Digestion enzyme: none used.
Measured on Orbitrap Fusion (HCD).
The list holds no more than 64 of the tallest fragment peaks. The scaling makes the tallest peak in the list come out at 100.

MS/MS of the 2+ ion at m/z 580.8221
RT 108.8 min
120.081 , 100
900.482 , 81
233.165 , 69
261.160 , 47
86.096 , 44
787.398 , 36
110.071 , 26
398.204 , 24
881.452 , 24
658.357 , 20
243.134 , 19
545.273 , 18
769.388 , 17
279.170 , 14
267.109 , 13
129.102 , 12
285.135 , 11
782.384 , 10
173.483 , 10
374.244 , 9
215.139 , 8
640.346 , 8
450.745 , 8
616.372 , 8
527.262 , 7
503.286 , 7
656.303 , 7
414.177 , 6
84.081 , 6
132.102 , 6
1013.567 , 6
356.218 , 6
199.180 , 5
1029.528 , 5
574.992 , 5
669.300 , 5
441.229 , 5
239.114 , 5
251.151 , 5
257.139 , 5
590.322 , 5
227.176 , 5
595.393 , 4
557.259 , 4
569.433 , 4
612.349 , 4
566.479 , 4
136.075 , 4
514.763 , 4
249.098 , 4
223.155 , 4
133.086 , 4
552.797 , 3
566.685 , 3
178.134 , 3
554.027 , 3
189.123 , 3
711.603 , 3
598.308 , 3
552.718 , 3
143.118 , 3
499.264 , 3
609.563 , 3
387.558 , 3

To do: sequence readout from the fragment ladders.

Precursor m/z = 580.8221, charge = 2+, neutral mass = 1159.630 Da.

y ions, from the C-terminus, starting at water plus a proton (19.018):
y1 132.102: +113.084 = L/I
y3 398.204: +266.102 = a mass that would fit E + H
y4 545.273: +147.069 = F
y5 658.357: +113.084 = L/I
y6 787.398: +129.041 = E
y8 1013.567: +226.169 = maybe L/I + L/I
From the last y ion to the whole peptide (MH+): 147.07 = F

b series, reading in from the N-terminus, initial value a proton (1.007):
b2 261.160: +260.153 = a mass that would fit F + L/I
b3 374.244: +113.084 = L/I
b4 503.286: +129.042 = E
b5 616.372: +113.086 = L/I

Given the precursor mass, the b ion at 261.160 and the y ion at 1013.567 break bonds that are 113.08 apart: L/I

These steps get as far as FLLELF<gap 266.102>L, leaving the gaps open. Each L may be isoleucine.

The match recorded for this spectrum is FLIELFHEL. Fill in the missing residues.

The gap of 266.102 is HE, calculated 266.102.
Total: 1159.628 Da calculated, 1159.630 Da from the precursor.

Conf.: 99%
Identified fragments:
ion	m/z
F immonium	120.081
a2+	233.165
b2+	261.160
L/I immonium	86.096
y6+	787.398
H immonium	110.071
y3+	398.204
y5+	658.357
y2-H2O+	243.134
y4+	545.273
y6-H2O+	769.388
int HE	267.109
int FH	285.135
b3+	374.244
y5-H2O+	640.346
b5+	616.372
y4-H2O+	527.262
b4+	503.286
int FHE	414.177
y1+	132.102
y8+	1013.567
int LIE	356.218
int LI-CO	199.180
int HE-CO	239.114
int FH-CO	257.139
int LI	227.176
int HE-H2O	249.098